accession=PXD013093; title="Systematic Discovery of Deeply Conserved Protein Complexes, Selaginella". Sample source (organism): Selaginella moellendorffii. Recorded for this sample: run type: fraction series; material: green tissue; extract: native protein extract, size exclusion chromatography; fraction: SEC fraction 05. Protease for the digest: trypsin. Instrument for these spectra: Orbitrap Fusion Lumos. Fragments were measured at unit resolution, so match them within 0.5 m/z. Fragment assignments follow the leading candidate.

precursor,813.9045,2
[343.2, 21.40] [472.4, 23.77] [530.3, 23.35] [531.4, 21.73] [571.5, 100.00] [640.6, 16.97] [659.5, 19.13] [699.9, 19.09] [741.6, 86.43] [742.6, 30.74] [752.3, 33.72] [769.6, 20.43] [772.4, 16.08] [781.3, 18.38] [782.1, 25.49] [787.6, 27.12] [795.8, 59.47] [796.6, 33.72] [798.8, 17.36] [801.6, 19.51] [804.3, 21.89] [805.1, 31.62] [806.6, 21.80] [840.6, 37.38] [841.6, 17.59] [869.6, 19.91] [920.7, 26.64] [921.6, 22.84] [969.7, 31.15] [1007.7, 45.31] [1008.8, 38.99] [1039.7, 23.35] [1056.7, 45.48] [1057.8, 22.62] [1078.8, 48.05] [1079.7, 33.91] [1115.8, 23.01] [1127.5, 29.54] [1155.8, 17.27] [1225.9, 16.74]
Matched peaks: 343.2: y3+ +APR, 472.4: y4+ +E, 571.5: y5+ +V, 741.6: y7+ +GI, 840.6: y8+ +V, 969.7: y9+ +E, 699.9: y13++, 1056.7: b10+, 1155.8: b11+ +V, 869.6: b8-NH3+, 1039.7: b10-NH3+, 805.1: precursor-H2O++, 742.6: y7+ M+1, 841.6: y8+ M+1, 1057.8: b10+ M+1
Likeliest peptide: EVEGNEEVGIVEAPR
Match confidence: 99%
Runners-up: nothing close
Mods: none
Formula: C68H111N19O27
Monoisotopic mass: 1625.7897 Da
Error: +2.9 ppm
Explained intensity: 44%
Bonds covered: 7 of 14
Observed mass: 1625.794 Da
Order taken from the database: E1-V2, E3-E6, G9-I10, A13-R15